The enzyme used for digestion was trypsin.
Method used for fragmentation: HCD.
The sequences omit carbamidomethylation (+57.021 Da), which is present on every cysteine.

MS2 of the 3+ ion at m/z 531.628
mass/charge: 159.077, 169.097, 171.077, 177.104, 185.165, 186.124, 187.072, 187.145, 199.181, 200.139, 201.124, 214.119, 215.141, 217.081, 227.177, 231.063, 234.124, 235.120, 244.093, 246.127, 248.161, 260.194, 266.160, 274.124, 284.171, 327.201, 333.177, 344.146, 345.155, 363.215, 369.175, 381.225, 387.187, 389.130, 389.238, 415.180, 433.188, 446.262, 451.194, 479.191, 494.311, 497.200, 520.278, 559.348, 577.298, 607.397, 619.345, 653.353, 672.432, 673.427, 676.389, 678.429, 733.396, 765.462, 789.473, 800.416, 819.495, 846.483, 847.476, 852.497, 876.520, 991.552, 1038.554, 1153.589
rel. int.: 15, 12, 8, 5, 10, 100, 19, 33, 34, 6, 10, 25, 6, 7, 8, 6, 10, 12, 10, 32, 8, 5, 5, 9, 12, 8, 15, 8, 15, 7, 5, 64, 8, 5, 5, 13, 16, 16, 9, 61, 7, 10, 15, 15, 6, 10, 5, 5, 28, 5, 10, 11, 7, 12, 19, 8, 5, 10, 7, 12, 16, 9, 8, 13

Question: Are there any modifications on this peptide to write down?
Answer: No, nothing to report.

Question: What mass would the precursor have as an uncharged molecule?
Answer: 1591.862 Da, which is the difference m/z − 1.00728 multiplied by 3.

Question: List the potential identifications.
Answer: NVLLDDASSALLPHK
Est. probability: 99%

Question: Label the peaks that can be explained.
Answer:
| m/z | ion |
|---|---|
| 186.12 | a2 |
| 214.12 | b2 |
| 266.16 | y2-H2O |
| 284.17 | y2 |
| 327.20 | b3 |
| 344.15 | internal LDD |
| 363.22 | y3-H2O |
| 381.23 | y3 |
| 389.13 | internal DDAS |
| 415.18 | internal LDDA |
| 494.31 | y4 |
| 577.30 | y11++ |
| 607.40 | y5 |
| 678.43 | y6 |
| 765.46 | y7 |
| 852.50 | y8 |
| 1038.55 | y10 |
| 1153.59 | y11 |

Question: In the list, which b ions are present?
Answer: b2 and b3.